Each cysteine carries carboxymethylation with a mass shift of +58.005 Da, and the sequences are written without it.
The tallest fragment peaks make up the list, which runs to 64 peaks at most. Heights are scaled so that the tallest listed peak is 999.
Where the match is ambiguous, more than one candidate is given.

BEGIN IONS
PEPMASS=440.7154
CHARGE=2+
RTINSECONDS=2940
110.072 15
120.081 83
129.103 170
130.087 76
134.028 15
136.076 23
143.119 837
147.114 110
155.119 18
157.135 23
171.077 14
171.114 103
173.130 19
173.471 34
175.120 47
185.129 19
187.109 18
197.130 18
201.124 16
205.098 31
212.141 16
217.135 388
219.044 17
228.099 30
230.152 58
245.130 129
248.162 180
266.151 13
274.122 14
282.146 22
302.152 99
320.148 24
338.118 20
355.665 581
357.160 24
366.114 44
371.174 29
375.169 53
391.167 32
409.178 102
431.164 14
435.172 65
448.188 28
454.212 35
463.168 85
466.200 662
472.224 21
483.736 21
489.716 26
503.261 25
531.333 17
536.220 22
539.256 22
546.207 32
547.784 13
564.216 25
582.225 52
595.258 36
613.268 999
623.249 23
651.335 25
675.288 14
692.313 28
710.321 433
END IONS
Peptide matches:
- GLPFGCTK (0.99)
Formula: C39H61N9O12S
Theoretical neutral mass: 879.4160 Da
Error: +0.2 ppm
Protein: Heterogeneous nuclear ribonucleoprotein F (Hnrnpf, Q9Z2X1)
Protein positions: 117-124
Species: Mus musculus
Precursor neutral mass: 879.416 Da
What each peak is: 120.081 [imm. F] | 129.103 [y1-H2O] | 130.087 [y1-NH3] | 143.119 [a2] | 147.114 [y1] | 171.114 [b2] | 205.098 [int. FG] | 217.135 [int. PF-CO] | 219.044 [int. GC] | 230.152 [y2-H2O] | 245.130 [int. PF] | 248.162 [y2] | 302.152 [int. PFG] | 355.665 [y6²⁺] | 366.114 [int. FGC] | 391.167 [y3-H2O] | 409.178 [y3] | 448.188 [y4-H2O] | 463.168 [int. PFGC] | 466.200 [y4] | 564.216 [int. PFGCT] | 595.258 [y5-H2O] | 613.268 [y5] | 692.313 [y6-H2O] | 710.321 [y6]

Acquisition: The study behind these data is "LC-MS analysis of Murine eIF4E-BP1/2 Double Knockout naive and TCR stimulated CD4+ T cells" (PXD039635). The specimen is from Mus musculus. Recorded for this sample: material: CD4+ T cells. Proteins were cut into peptides with trypsin. Note that the instrument was Orbitrap Fusion.